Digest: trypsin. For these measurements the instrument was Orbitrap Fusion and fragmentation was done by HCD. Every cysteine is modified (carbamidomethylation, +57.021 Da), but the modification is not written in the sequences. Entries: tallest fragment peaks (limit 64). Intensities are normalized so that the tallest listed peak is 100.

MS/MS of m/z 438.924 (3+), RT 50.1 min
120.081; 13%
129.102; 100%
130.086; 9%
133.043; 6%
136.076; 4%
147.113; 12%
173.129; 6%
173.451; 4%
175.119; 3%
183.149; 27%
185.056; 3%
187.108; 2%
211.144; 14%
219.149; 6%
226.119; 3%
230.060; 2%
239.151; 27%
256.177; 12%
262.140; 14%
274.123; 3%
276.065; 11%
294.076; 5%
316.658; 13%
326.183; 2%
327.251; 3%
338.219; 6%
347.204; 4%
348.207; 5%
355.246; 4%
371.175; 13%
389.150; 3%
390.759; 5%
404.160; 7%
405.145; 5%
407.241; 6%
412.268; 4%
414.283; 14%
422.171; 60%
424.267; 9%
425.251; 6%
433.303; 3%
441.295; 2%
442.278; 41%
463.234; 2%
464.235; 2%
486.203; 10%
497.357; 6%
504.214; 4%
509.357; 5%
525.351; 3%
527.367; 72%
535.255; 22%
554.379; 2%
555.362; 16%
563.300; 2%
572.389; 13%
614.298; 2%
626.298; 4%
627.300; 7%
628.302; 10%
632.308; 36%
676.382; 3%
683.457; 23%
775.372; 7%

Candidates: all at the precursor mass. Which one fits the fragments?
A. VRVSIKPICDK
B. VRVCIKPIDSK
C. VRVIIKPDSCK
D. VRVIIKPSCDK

A = VRVSIKPICDK. For the b and y ions, the match counts are 12 for A, 3 for B, 3 for C and 5 for D.

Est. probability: 0.99
Ions assigned:
b2-NH3++: 120.081
y1-H2O: 129.102
y1-NH3: 130.086
immonium C(cam): 133.043
y1: 147.113
PI-CO internal: 183.149
VS internal: 187.108
PI internal: 211.144
b2-NH3: 239.151
b2: 256.177
y2: 262.140
IC internal: 274.123
CD internal: 276.065
y5++: 316.658
a3: 327.251
b3-NH3: 338.219
b3: 355.246
PIC internal: 371.175
ICD internal: 389.150
b7++: 390.759
y3-H2O: 404.160
y3-NH3: 405.145
a4: 414.283
y3: 422.171
b4-H2O: 424.267
b4-NH3: 425.251
b4: 442.278
PICD internal: 486.203
a5: 527.367
y4: 535.255
b5: 555.362
y5-H2O: 614.298
y5: 632.308
b6: 683.457